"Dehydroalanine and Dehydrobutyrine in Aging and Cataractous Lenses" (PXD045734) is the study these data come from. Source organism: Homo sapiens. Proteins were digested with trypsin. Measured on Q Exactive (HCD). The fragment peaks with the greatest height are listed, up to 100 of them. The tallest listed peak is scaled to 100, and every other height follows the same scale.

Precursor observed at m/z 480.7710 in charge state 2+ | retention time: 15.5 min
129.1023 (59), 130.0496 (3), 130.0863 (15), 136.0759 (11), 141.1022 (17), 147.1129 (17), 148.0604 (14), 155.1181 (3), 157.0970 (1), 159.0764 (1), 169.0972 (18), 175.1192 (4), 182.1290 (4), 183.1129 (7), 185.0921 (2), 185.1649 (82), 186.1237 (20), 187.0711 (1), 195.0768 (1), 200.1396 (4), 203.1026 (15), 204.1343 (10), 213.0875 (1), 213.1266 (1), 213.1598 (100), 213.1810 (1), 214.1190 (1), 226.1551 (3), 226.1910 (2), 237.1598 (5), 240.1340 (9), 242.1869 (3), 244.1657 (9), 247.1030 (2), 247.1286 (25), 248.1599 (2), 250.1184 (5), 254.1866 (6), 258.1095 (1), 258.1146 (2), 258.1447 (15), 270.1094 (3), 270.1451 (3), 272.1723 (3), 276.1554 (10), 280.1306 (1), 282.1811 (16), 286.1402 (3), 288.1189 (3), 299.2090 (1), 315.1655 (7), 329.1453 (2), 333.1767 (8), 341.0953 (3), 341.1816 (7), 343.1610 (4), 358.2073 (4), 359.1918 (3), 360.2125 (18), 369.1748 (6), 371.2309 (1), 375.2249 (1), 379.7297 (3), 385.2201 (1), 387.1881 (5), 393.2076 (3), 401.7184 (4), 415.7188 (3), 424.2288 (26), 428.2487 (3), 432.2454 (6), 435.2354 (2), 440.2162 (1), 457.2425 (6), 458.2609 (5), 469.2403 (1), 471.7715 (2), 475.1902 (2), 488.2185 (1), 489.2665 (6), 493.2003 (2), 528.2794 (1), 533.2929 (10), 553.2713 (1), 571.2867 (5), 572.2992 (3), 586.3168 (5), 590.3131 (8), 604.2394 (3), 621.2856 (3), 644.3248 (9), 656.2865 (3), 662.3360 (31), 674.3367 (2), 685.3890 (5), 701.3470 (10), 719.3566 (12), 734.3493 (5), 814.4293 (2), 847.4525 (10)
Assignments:
147.1129 y1 +K
533.2929 y5
662.3360 y6 +E
719.3566 y7 +G
242.1869 b2 +KL
299.2090 b3 +G
428.2487 b4 +E
258.1447 b5²⁺ +S
572.2992 b6 +G
701.3470 b7 +E
814.4293 b8 +I
129.1023 y1-H2O
130.0863 y1-NH3
371.2309 y3-H2O
644.3248 y6-H2O
282.1811 b3-NH3
471.7715 p-H2O²⁺
Hits:
  KLGESGEIK | 0.55
  KEAVTDGLK | 0.25
  LKGESGEIK | 0.15
Observed mass: 959.527 Da